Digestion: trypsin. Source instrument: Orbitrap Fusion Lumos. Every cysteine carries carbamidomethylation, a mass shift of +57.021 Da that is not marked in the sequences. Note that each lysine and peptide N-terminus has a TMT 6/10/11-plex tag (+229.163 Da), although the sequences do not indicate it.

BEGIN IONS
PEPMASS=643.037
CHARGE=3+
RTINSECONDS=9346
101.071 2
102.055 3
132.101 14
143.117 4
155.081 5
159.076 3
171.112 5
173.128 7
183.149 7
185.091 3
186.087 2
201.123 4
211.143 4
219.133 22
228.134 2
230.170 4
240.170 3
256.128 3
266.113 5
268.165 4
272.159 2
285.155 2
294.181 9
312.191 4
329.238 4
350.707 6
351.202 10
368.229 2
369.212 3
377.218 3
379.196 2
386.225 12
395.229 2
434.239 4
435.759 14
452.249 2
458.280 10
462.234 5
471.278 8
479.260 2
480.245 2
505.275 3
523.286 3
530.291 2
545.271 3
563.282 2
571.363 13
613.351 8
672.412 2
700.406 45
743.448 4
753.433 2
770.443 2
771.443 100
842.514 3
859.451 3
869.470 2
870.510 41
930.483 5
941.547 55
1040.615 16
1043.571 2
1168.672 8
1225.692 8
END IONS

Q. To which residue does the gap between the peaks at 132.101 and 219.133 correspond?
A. Gap: 87.032 | Match: serine (S) | Residue mass: 87.032

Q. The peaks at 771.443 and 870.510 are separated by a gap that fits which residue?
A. That is a gap of 99.067, so it matches valine (V) (residue mass 99.068).

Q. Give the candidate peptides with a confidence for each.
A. VEIEAVAVQGPLTTASL
ID confidence: 99%
Other contenders: none found

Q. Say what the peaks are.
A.
- b5, 771.443
- b7, 941.547
- b4, 700.406
- b6, 870.510
- y2, 219.133
- b8, 1040.615
- y1, 132.101
- b3, 571.363
- b2, 458.280
- int. PLT-H2O, 294.181
- b9, 1168.672
- b10, 1225.692
- int. PL-CO, 183.149
- int. GP, 155.081
- int. AV, 171.112
- int. PL, 211.143
- int. GPL, 268.165
- whole tag, 230.170
- a5, 743.448
- int. AV-CO, 143.117
- int. PLT, 312.191
- y2-H2O, 201.123
- b1, 329.238
- int. GPLT, 369.212
- int. AS, 159.076
- a6, 842.514
- imm(E), 102.055
- a4, 672.412
- int. QG, 186.087
- y9-H2O, 869.470
- int. VQ, 228.134
- y3-H2O, 272.159
- imm(Q), 101.071
- b5-H2O, 753.433
- int. VQG, 285.155

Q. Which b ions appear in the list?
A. b1, b2, b3, b4, b5, b6, b7, b8, b9 and b10.

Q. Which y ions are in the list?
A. y1 and y2.

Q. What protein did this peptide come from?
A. 2-iminobutanoate/2-iminopropanoate deaminase (A0ABI7YKF6), residues 285 to 301.